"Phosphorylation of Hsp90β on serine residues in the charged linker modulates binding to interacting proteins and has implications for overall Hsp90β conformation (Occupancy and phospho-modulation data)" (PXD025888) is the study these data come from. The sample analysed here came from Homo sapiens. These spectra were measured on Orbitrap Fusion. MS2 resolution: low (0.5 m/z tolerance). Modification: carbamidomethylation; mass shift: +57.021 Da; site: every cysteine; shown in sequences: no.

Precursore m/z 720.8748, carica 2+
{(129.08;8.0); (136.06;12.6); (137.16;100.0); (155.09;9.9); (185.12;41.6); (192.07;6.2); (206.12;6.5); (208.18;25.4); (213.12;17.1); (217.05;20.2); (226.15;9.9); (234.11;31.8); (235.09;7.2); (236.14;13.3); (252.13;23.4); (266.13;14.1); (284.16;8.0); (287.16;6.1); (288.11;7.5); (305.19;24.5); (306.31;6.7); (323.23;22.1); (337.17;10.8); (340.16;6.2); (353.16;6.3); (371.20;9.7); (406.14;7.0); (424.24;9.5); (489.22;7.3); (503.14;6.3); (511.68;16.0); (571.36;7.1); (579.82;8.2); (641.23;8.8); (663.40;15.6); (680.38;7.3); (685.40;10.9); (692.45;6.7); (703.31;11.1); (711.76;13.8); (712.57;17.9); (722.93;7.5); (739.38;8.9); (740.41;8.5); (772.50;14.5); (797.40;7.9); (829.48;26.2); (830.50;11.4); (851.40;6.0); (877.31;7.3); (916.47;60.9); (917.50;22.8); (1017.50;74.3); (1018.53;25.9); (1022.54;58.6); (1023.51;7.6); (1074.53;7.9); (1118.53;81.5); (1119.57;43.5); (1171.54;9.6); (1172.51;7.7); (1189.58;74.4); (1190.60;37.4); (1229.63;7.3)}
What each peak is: 185.12 (y1) | 234.11 (b2-H2O) | 252.13 (b2) | 266.13 (y2-H2O) | 284.16 (y2) | 305.19 (b3-H2O) | 323.23 (b3) | 353.16 (y3-H2O) | 371.20 (y3) | 406.14 (b4-H2O) | 424.24 (b4) | 571.36 (y5) | 663.40 (y13 2+) | 685.40 (y6) | 711.76 (parent-H2O 2+) | 739.38 (b8-NH3) | 772.50 (y7) | 829.48 (y8) | 830.50 (y8 M+1) | 916.47 (y9) | 917.50 (y9 M+1) | 1017.50 (y10) | 1018.53 (y10 M+1) | 1118.53 (y11) | 1119.57 (y11 M+1) | 1171.54 (y12-H2O) | 1189.58 (y12) | 1190.60 (y12 M+1)
Top candidate: DK[Label:13C(6)15N(2)]ATTSGSNSISVR[Label:13C(6)15N(4)]
Certainty: confident, 99%
Error: +1.1 ppm | Bond coverage: 12 of 13 | Species: Homo sapiens | Neutral mass: 1439.735 Da